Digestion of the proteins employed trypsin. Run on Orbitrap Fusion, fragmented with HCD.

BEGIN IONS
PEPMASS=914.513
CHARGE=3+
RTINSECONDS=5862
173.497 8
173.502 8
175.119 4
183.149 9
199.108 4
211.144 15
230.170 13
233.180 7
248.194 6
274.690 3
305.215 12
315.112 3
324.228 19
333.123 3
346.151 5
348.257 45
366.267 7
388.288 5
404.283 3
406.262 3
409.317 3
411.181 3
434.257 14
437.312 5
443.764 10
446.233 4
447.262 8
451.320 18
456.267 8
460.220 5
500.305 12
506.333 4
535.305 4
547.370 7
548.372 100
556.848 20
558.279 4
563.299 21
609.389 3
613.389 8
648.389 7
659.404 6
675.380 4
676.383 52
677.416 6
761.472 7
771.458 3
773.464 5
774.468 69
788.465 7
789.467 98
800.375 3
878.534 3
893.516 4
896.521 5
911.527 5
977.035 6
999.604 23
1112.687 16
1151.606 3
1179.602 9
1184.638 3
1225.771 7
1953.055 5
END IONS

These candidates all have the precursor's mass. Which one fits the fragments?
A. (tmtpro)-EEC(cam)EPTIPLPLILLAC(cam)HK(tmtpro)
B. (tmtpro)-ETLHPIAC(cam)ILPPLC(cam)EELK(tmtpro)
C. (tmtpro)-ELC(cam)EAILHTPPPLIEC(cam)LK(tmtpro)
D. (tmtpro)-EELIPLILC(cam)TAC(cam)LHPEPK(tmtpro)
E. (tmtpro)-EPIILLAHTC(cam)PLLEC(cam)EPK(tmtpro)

(tmtpro)-EELIPLILC(cam)TAC(cam)LHPEPK(tmtpro), listed as D. b and y ions matched to peaks: 3 for A, 4 for B, 2 for C, 17 for D and 5 for E.

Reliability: almost certain
Labelled peaks: int. IP-CO 183.15, int. IP 211.14, y2++ 274.69, intact tag 305.22, int. C(cam)TA-H2O 315.11, int. LIP 324.23, int. C(cam)TA 333.12, a1 406.26, int. C(cam)LH 411.18, b1 434.26, int. LIPL 437.31, y5-H2O++ 447.26, y1 451.32, y5++ 456.27, a2 535.31, y2 548.37, b2 563.30, a3 648.39, y3-H2O 659.40, b3 676.38, y3 677.42, a4 761.47, b4-H2O 771.46, y4 774.47, b4 789.47, y5-H2O 893.52, y5 911.53, y14++ 977.04, b6 999.60, b7 1112.69, y7 1184.64, b8 1225.77, y14 1953.06